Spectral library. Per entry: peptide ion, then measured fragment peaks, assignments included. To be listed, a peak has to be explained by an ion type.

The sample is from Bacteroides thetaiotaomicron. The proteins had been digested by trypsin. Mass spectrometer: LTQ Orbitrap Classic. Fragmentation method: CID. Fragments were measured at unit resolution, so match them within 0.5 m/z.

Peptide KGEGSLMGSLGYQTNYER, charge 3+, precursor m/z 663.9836
467.2 (25) (y3)
471.7 (21) (b10-H2O^2)
487.3 (20) (y7^2)
516.0 (20) (y8^2)
581.3 (53) (y4)
581.9 (21) (b12-H2O^2)
590.8 (41) (b12^2)
644.5 (24) (y11^2)
655.1 (100) (b13^2)
682.4 (92) (y5)
696.4 (23) (b14-H2O^2)
705.5 (33) (b14^2)
762.5 (20) (b15^2)
792.5 (30) (y6-H2O)
810.5 (52) (y6)
844.1 (29) (b16^2)
908.5 (33) (b17^2)
960.5 (38) (b10)
973.5 (23) (y7)
1012.5 (21) (y8-H2O)
1017.6 (29) (b11)
1030.5 (41) (y8)
Conf.: 0.99

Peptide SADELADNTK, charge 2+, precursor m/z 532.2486
159.1 (6) (b2)
248.2 (5) (y2)
274.2 (9) (b3)
362.3 (12) (y3)
385.2 (8) (b4-H2O)
403.2 (13) (b4)
453.3 (12) (y8^2)
477.3 (47) (y4)
478.4 (3) (y4 13C)
516.3 (36) (b5)
517.2 (3) (b5 13C)
523.5 (100) (parent-H2O^2)
548.3 (96) (y5)
549.4 (9) (y5 13C)
569.3 (14) (b6-H2O)
587.3 (21) (b6)
661.4 (49) (y6)
662.5 (6) (y6 13C)
702.3 (9) (b7)
790.5 (21) (y7)
799.3 (3) (b8-NH3)
816.3 (5) (b8)
887.4 (4) (y8-H2O)
905.5 (61) (y8)
906.5 (8) (y8 13C)
917.4 (4) (b9)
Conf.: 0.99

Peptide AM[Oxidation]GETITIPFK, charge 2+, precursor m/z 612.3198
219.1 (5) (b2)
391.3 (100) (y3)
392.3 (8) (y3 13C)
405.2 (7) (b4)
504.4 (15) (y4)
506.3 (3) (b5)
577.0 (5) (y10^2)
603.5 (24) (parent-H2O^2)
605.4 (9) (y5)
702.3 (7) (b7-H2O)
718.5 (7) (y6)
720.4 (5) (b7)
805.4 (2) (a8)
815.4 (38) (b8-H2O)
816.4 (7) (b8-H2O 13C)
819.5 (16) (y7)
820.5 (3) (y7 13C)
833.4 (37) (b8)
834.5 (7) (b8 13C)
987.6 (3) (y9-H2O)
1005.6 (41) (y9)
1006.7 (7) (y9 13C)
1077.5 (2) (b10)
Conf.: 0.99

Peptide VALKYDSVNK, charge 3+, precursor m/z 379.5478
129.1 (2) (y1-H2O)
143.1 (4) (a2)
171.1 (8) (b2)
243.2 (4) (y2-H2O)
288.3 (15) (b5^2)
427.3 (2) (y7^2)
484.0 (100) (y8^2)
519.5 (54) (y9^2)
725.4 (4) (y6)
Conf.: 0.99